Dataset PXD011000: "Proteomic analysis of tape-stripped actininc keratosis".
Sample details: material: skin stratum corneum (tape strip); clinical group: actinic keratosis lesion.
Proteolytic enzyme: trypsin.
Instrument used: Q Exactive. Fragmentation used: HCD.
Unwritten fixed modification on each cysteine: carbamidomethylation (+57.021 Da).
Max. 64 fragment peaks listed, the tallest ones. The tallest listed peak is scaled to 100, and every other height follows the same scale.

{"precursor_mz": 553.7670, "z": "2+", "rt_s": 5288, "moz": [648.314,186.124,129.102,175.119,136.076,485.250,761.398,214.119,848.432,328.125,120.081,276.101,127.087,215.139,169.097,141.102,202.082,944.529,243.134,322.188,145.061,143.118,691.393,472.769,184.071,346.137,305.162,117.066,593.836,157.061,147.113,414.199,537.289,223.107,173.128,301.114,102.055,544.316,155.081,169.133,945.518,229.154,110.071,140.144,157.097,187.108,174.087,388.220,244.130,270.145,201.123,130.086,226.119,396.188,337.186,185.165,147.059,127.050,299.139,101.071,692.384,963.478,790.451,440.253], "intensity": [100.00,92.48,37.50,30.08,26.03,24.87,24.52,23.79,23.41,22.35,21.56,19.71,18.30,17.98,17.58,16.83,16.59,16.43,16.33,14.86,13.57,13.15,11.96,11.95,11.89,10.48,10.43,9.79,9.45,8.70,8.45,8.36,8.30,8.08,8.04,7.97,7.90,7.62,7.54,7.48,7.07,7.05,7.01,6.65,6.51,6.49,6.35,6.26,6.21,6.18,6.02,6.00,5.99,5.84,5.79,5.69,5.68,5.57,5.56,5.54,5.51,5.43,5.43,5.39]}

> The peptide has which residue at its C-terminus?
Arginine [R].

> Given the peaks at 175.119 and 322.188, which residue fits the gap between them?
The separation is 147.069, consistent with phenylalanine (F) at residue mass 147.068.

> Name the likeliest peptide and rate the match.
- GSNSIYYFR (prob. 99%)

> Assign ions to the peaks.
117.066 = a2 | 120.081 = imm. F | 127.050 = b2-H2O | 136.076 = imm. Y | 145.061 = b2 | 175.119 = y1 | 305.162 = y2-NH3 | 322.188 = y2 | 328.125 = b4-H2O | 346.137 = b4 | 485.250 = y3 | 648.314 = y4 | 761.398 = y5 | 848.432 = y6

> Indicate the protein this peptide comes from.
Cystatin-M (CST6, Q15828), residues 62 to 70.